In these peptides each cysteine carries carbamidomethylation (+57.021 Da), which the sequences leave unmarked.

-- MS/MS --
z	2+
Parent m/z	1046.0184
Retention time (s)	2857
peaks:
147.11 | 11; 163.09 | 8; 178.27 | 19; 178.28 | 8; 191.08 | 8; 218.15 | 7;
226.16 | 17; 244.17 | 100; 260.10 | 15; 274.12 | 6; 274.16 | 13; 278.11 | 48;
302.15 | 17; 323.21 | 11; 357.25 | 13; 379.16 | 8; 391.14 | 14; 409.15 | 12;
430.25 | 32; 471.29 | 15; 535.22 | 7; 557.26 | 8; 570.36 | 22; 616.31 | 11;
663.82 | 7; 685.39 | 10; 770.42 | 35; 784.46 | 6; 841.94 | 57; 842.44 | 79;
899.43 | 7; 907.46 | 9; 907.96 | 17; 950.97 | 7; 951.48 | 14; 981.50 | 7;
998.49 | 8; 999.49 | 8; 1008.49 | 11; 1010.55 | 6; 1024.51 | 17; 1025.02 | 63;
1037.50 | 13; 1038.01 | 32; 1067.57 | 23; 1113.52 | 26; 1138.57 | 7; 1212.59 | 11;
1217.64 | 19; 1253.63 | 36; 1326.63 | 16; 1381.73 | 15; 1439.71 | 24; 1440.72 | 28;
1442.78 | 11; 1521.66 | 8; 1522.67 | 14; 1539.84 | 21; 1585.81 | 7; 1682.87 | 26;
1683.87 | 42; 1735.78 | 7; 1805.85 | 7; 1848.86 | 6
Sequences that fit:
  [Carbamyl]-FSMPGFKGEGPEVDVNLPK (fairly high)
Mods: carbamylation on the N-terminus; Calculated monoisotopic mass: 2090.0143 Da; Matched intensity: 63%; Backbone bonds with an ion: 15 of 18; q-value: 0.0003; Precursor neutral mass: 2090.022 Da; Residues the ladder does not order: G5-F6, G8-E9, P11-E12
Annotation: y2 at 244.17, y16++ iso1 at 842.44, y16++ at 841.94, b2 at 278.11, y16 iso1 at 1683.87, y12 at 1253.63, PGFK internal at 430.25, p-NH3++ iso1 at 1038.01, y16 at 1682.87, y10 at 1067.57, y5 at 570.36, PGF internal at 302.15, y2-H2O at 226.16, y17++ iso1 at 907.96, b2-H2O at 260.10, y13 at 1381.73, y4 at 471.29, y18++ iso1 at 951.48, b3-H2O at 391.14, p-NH3++ at 1037.50, y3 at 357.25, b3 at 409.15, PGFKGE internal at 616.31, y1 at 147.11, y6 at 685.39, y17++ at 907.46, b1 at 191.08, a1 at 163.09, b14 at 1521.66, y18++ at 950.97, y15 at 1585.81, y9 at 1010.55, y7 at 784.46

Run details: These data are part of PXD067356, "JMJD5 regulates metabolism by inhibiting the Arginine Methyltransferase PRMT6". The study's record names Homo sapiens and Mus musculus. Conditions of this sample: genotype: JMJD5 wild type. Proteolysis was carried out with trypsin. Instrument: Orbitrap Fusion Lumos; fragmentation: HCD.